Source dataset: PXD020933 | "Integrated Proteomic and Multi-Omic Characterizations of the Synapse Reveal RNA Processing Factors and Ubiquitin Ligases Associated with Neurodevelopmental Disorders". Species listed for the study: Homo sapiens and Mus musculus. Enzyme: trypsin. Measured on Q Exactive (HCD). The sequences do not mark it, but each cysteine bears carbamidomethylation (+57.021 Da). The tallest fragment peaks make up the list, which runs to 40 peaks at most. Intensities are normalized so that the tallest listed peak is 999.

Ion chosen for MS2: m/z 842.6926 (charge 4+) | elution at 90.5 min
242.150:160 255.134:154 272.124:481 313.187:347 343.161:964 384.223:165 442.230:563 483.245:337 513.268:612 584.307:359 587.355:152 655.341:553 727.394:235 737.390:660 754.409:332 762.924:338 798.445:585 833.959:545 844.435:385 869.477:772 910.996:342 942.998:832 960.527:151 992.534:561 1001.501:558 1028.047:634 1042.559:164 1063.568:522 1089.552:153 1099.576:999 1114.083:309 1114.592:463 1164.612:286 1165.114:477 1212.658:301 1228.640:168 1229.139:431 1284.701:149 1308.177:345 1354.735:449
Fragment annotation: 1042.559 y9, 1099.576 y10 +G, 1212.658 y11 +I, 1354.735 y13 +AA, 762.924 y15 2+ +GI, 798.445 y16 2+ +A, 833.959 y17 2+ +A, 869.477 y18 2+ +A, 942.998 y19 2+ +M(ox), 992.534 y20 2+ +V, 1028.047 y21 2+ +A, 1063.568 y22 2+ +A, 1114.083 y23 2+ +T, 1164.612 y24 2+ +T, 1228.640 y26 2+ +GA, 272.124 b3 +AAE, 343.161 b4 +A, 442.230 b5 +V, 513.268 b6 +A, 584.307 b7 +A, 655.341 b8 +A, 754.409 b9 +V, 910.996 y19-CH4SO 2+, 960.527 y20-CH4SO 2+, 242.150 internal AVA, 313.187 internal AVAA, 1114.592 y23 2+ 13C, 1165.114 y24 2+ 13C, 1229.139 y26 2+ 13C
Candidate sequences:
1. AAEAVAAAVGTGATTAAVM(ox)AAAGIAAIGPAKELEAER 99%
Modifications: oxidation on M19 | Formula: C143H243N41O50S | Calculated mass: 3366.7453 Da | Explained intensity: 81% | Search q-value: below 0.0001 | Protein: Microtubule-associated protein 1B (MAP1B, P46821) | Residues: 791-827 | Observed mass: 3366.741 Da | Order not fixed by the main ion series: A1-E3, G10-T11, G12-A13, G23-I24, P29-R37